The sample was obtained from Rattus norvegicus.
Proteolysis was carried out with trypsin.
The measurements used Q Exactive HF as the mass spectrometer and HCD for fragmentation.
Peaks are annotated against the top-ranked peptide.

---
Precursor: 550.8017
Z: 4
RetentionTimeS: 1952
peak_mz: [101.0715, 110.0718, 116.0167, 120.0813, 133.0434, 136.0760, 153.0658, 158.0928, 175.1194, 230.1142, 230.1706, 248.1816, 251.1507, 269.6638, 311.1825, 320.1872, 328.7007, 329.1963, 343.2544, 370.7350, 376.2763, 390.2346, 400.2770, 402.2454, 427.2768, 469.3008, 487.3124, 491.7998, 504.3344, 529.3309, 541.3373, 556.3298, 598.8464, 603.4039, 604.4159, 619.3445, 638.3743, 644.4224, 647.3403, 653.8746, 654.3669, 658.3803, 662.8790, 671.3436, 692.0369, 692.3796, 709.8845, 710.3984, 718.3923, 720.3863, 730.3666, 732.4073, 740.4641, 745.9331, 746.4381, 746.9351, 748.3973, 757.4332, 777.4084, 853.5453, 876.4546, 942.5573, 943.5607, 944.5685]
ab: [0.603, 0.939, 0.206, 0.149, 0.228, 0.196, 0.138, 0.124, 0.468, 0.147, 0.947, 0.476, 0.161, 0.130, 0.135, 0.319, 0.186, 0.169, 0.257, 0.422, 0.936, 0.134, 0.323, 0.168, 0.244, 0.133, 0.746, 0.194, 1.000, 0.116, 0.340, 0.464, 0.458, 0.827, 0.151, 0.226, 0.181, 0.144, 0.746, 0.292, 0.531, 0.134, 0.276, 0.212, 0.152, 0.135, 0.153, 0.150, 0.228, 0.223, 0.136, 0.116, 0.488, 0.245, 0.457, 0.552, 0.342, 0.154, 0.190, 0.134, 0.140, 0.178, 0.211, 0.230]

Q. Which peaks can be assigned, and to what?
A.
504.3344	y2
230.1706	whole tag
110.0718	Imm-H
376.2763	y1
603.4039	y3
487.3124	b3
647.3403	b4
101.0715	Imm-Q
654.3669	y9-NH3^2+
740.4641	y4
598.8464	y8^2+
370.7350	y4^2+
748.3973	b5
541.3373	y7^2+
400.2770	b2
653.8746	y9-H2O^2+
662.8790	y9^2+
343.2544	b1
427.2768	y5^2+
718.3923	y10-NH3^2+
133.0434	Imm-C(cam)
619.3445	a4
491.7998	y6^2+
251.1507	internal LH
230.1142	internal TQ
876.4546	b6
853.5453	y5
469.3008	b3-H2O

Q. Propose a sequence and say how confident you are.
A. (tmt)-IGSC(cam)TQQDVELHVQK(tmt)
Reliability: 0.99

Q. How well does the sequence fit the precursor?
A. Using the theoretical m/z of 550.8004, one obtains an error of +2.4 ppm.

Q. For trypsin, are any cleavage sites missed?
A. There are none.